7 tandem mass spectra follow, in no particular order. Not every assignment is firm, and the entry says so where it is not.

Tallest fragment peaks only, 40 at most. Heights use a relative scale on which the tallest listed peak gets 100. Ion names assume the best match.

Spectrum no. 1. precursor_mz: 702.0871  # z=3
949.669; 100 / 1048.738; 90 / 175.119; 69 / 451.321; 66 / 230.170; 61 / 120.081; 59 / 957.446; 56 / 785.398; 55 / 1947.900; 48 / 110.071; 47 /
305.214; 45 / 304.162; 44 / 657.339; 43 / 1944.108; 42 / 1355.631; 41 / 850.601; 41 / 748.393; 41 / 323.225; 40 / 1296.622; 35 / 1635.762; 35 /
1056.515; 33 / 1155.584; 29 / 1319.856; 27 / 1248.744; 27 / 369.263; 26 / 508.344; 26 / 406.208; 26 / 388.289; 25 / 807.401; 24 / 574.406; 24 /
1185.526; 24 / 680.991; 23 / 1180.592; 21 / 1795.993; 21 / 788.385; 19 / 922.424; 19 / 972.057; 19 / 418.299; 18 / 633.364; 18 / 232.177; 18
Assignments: 451.32 -> y1, 508.34 -> y2, 657.34 -> y3, 785.40 -> y5, 957.45 -> y7, 1056.52 -> y8, 1155.58 -> y9, 369.26 -> b1^2, 850.60 -> b2, 949.67 -> b3, 1048.74 -> b4, 574.41 -> b5^2, 1319.86 -> b7, 305.21 -> intact tag
Suggested sequence: [+304.2071]-K[+304.2071]LVVVGDGAC[+45.9877]GK[+304.2071] (confidence 0.90)
Protein match: Rho-related GTP-binding protein RhoB (Rhob, P62746)
Position in protein: 7-18
Taxon: Mus musculus

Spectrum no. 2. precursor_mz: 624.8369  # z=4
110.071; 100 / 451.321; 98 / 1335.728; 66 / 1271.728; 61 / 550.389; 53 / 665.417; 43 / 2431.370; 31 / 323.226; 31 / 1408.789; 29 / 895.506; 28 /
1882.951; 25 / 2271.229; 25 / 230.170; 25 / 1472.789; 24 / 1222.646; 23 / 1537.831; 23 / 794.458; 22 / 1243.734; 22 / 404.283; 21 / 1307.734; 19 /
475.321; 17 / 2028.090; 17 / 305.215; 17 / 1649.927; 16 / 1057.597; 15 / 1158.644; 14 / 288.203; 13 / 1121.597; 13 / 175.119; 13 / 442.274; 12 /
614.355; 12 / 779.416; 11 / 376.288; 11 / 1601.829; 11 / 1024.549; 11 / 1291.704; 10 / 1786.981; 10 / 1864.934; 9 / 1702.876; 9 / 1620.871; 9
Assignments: 451.32 -> y1, 550.39 -> y2, 665.42 -> y3, 794.46 -> y4, 895.51 -> y5, 1024.55 -> y6, 475.32 -> b2, 1121.60 -> b7, 1222.65 -> b8, 1335.73 -> b9, 1472.79 -> b10, 1601.83 -> b11, 1702.88 -> b12, 1057.60 -> b7-64, 1158.64 -> b8-64, 1271.73 -> b9-64, 1408.79 -> b10-64, 1537.83 -> b11-64, 1882.95 -> b14-64, 1307.73 -> a9, 110.07 -> Imm-H, 305.22 -> intact tag
Suggested sequence: (+304.21)-LGLM(+15.99)RDDTLHETEDVK(+304.21) (confidence 0.99)
Modifications: a TMTpro tag on the N-terminus, oxidation on M4 and a TMTpro tag on K16
Intensity explained: 71%
Bond coverage: 10 of 15
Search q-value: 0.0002
Protein match: Cytochrome b-c1 complex subunit 7 (Uqcrb, Q9D855)
Position in protein: 30-45
Taxon: Mus musculus
Residues the ladder does not order: L1-G2, L3-D7

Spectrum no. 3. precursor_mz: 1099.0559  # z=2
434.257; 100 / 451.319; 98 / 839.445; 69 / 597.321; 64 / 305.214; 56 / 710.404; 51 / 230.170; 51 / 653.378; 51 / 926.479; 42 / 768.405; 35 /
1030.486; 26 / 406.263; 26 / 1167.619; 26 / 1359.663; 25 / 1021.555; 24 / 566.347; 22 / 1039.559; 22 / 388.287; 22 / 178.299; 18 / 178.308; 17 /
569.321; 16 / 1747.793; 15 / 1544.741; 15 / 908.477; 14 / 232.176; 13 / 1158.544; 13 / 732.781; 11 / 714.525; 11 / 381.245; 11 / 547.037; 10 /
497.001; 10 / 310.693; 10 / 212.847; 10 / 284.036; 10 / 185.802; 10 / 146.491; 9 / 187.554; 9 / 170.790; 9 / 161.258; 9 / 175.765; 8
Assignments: 451.32 -> y1, 566.35 -> y2, 653.38 -> y3, 768.41 -> y4, 1030.49 -> y6, 1158.54 -> y7, 434.26 -> b1, 597.32 -> b2, 710.40 -> b3, 839.45 -> b4, 926.48 -> b5, 1039.56 -> b6, 1167.62 -> b7, 1544.74 -> b10, 1021.56 -> b6-18, 406.26 -> a1, 569.32 -> a2, 305.21 -> intact tag
Suggested sequence: [+304.2071]-EYLESLQC[+45.9877]LDSDK[+304.2071] (confidence 0.90)
Protein match: E3 SUMO-protein ligase RanBP2 (Ranbp2, Q9ERU9)
Position in protein: 213-225
Taxon: Mus musculus

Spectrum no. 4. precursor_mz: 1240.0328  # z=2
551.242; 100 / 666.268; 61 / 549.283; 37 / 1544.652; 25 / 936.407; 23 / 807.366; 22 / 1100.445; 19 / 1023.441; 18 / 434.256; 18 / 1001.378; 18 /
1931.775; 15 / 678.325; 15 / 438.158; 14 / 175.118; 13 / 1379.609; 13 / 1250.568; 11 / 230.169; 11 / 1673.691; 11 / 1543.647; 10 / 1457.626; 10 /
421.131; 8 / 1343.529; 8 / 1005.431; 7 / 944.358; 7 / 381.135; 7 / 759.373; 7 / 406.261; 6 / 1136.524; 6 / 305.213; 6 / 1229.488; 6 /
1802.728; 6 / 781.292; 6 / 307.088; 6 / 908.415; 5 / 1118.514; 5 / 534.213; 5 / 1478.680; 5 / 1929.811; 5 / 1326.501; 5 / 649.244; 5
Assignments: 175.12 -> y1, 381.14 -> y3, 438.16 -> y4, 551.24 -> y5, 666.27 -> y6, 781.29 -> y7, 944.36 -> y8, 1001.38 -> y9, 1100.45 -> y10, 1229.49 -> y11, 1343.53 -> y12, 1543.65 -> y14, 434.26 -> b1, 549.28 -> b2, 678.33 -> b3, 807.37 -> b4, 936.41 -> b5, 1023.44 -> b6, 1136.52 -> b7, 1250.57 -> b8, 1379.61 -> b9, 1478.68 -> b10, 307.09 -> y2-17, 421.13 -> y4-17, 534.21 -> y5-17, 649.24 -> y6-17, 1326.50 -> y12-17, 1005.43 -> b6-18, 1118.51 -> b7-18, 406.26 -> a1, 908.42 -> a5, 305.21 -> intact tag
Suggested sequence: [+304.2071]-EDEEESLNEVGYDDIGGC[+45.9877]R (confidence 0.90)
Protein match: Transitional endoplasmic reticulum ATPase (Vcp, Q01853)
Position in protein: 192-210
Taxon: Mus musculus

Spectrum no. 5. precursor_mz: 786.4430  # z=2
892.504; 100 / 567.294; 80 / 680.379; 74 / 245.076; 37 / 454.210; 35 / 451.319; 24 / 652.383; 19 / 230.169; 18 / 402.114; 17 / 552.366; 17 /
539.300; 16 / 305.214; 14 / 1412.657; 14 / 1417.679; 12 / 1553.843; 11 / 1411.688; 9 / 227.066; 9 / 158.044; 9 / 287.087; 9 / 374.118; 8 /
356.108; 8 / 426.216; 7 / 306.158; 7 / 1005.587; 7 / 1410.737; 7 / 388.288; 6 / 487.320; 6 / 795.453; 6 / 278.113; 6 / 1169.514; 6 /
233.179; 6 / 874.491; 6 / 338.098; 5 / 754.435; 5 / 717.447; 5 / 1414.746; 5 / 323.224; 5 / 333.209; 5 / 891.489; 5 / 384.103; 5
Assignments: 451.32 -> y1, 552.37 -> y2, 795.45 -> y4, 892.50 -> y5, 1005.59 -> y6, 454.21 -> b1, 567.29 -> b2, 680.38 -> b3, 874.49 -> y5-18, 426.22 -> a1, 539.30 -> a2, 652.38 -> a3, 305.21 -> intact tag
Suggested sequence: [+304.2071]-C[+45.9877]IIPNETK[+304.2071] (confidence 0.45); else [+304.2071]-C[+45.9877]LIPNETK[+304.2071] (confidence 0.45)
The I/L forms fit the peaks equally well.

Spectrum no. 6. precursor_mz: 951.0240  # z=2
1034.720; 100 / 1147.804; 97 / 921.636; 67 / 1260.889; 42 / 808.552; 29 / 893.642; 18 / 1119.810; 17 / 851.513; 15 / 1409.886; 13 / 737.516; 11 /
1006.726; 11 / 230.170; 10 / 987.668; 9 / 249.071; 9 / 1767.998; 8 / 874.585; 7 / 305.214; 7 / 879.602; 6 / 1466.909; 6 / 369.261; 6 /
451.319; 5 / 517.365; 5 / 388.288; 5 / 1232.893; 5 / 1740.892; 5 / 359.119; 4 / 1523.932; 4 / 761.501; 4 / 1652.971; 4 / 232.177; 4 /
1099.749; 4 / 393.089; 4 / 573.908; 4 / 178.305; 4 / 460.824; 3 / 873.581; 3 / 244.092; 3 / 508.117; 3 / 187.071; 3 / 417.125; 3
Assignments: 249.07 -> y2, 737.52 -> b1, 808.55 -> b2, 921.64 -> b3, 1034.72 -> b4, 1147.80 -> b5, 1260.89 -> b6, 1409.89 -> b7, 1466.91 -> b8, 1523.93 -> b9, 1652.97 -> b10, 1768.00 -> b11, 417.13 -> y4-18, 893.64 -> a3, 1006.73 -> a4, 1119.81 -> a5, 1232.89 -> a6, 187.07 -> internal GE, 244.09 -> internal GGE, 359.12 -> internal GGED, 393.09 -> internal C[+45.9877]GGE, 305.21 -> intact tag
Suggested sequence: [+304.2071]-K[+304.2071]ALLLLC[+45.9877]GGEDD (confidence 0.90)
Protein match: Annexin A5 (Anxa5, P48036)
Position in protein: 308-319
Taxon: Mus musculus

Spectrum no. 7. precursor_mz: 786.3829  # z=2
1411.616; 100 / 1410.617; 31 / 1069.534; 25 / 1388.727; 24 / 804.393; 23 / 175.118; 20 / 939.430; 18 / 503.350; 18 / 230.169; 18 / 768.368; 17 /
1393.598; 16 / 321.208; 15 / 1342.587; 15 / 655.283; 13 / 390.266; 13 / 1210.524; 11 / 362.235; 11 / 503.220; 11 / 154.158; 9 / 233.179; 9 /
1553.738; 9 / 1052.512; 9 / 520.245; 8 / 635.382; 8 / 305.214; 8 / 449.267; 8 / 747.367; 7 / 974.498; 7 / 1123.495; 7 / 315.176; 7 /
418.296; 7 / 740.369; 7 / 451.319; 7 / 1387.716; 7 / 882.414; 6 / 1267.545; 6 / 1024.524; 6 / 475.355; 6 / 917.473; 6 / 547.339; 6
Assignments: 175.12 -> y1, 520.25 -> y6, 747.37 -> y9, 804.39 -> y10, 917.47 -> y11, 974.50 -> y12, 1123.50 -> y13, 1210.52 -> y14, 362.24 -> b1, 449.27 -> b2, 655.28 -> b4, 768.37 -> b5, 882.41 -> b7, 939.43 -> b8, 1052.51 -> b9, 503.22 -> y6-17, 740.37 -> a5, 1024.52 -> a9, 305.21 -> intact tag
Suggested sequence: [+304.2071]-GSC[+45.9877]GIGGGIGGGSSR (confidence 0.90)

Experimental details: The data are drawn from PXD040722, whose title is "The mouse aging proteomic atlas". This sample is of Mus musculus origin. Digestion protease: trypsin. The data come from Orbitrap Fusion Lumos.